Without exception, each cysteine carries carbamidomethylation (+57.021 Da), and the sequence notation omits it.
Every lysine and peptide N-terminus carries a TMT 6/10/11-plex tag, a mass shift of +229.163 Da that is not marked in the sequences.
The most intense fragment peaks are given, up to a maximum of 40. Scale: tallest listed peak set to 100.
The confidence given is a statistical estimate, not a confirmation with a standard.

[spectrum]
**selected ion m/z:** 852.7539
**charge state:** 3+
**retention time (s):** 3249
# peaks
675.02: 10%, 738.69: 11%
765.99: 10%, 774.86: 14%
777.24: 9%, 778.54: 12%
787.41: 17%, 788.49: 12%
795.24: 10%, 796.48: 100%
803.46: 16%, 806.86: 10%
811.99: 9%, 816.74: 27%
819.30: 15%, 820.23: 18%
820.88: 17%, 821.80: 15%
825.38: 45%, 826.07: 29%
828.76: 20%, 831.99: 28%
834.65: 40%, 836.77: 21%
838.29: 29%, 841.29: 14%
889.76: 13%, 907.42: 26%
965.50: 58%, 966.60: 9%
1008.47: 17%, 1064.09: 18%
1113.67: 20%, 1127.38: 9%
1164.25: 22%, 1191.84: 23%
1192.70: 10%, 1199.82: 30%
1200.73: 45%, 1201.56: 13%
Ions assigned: y9 at 965.50, y14++ at 774.86, y15++ +T at 825.38, y19++ at 1064.09, y20++ +V at 1113.67, b5 at 778.54, b6 +E at 907.42, b7 +T at 1008.47, b10++ +PSR at 675.02, b12++ +QN[Deamidated] at 796.48, b20++ at 1191.84, b14++ or y16++ at 889.76, y9 isotope at 966.60
Candidate: TVFNSETPSRQN[Deamidated]SVSSNTSQR
Assignment confidence: good, 95%
Modified residues: deamidation on N12 | Molecular formula: C101[13C]4H171N32[15N]O41 | Theoretical neutral mass: 2555.2415 Da | Bonds covered: 8 of 20 | Source protein: Target of Myb1 membrane trafficking protein (Tom1, O88746) | Protein positions: 168-188 | Neutral mass: 2555.240 Da | Stretches of unproven order: F3-S5, P8-R10, Q11-N12, S13-Q20

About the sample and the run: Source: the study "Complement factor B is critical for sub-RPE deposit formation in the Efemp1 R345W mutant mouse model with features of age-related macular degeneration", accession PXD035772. Source species: Mus musculus. Digestion: trypsin. Instrument and fragmentation method: Orbitrap Fusion Lumos, CID. Fragments were measured at unit resolution, so match them within 0.5 m/z.